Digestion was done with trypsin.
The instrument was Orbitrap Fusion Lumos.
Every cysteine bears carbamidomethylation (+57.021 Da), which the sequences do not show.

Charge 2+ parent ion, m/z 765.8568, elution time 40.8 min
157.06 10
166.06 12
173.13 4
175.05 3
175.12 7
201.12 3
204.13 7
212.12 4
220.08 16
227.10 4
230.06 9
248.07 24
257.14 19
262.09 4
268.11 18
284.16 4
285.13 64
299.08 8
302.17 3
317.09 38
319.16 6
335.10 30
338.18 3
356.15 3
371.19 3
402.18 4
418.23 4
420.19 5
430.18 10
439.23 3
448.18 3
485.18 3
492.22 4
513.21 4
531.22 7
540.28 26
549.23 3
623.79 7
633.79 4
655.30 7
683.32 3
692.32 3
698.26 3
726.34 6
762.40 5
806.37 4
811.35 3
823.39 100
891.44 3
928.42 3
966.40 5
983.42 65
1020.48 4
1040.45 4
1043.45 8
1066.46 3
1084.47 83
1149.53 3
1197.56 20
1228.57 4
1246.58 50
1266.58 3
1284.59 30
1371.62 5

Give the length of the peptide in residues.
14 residues.

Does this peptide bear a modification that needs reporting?
None.

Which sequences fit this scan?
FHPEEEGSSIVDGK
Confidence: 0.99

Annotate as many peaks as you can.
y2 at 204.13, y3 at 319.16, y4 at 418.23, y8 at 762.40, y9 at 891.44, y10 at 1020.48, y11 at 1149.53, y12 at 1246.58, y12^2 at 623.79, y13^2 at 692.32, b2 at 285.13, y12-H2O at 1228.57, y13-H2O^2 at 683.32, b8-H2O^2 at 448.18, a2 at 257.14, internal-PEE at 356.15, internal-PEEE at 485.18
Apparently also in the isolation window: CSSLTCPADTTYR/2 at m/z 766.33, with y1 at 175.12, b2 at 248.07, b3 at 335.10, y2 at 338.18, y3 at 439.23, y4 at 540.28, b5 at 549.23, y5 at 655.30, y6 at 726.34, y7 at 823.39, y8 at 983.42, y9 at 1084.47, y10 at 1197.56, y11 at 1284.59, y12 at 1371.62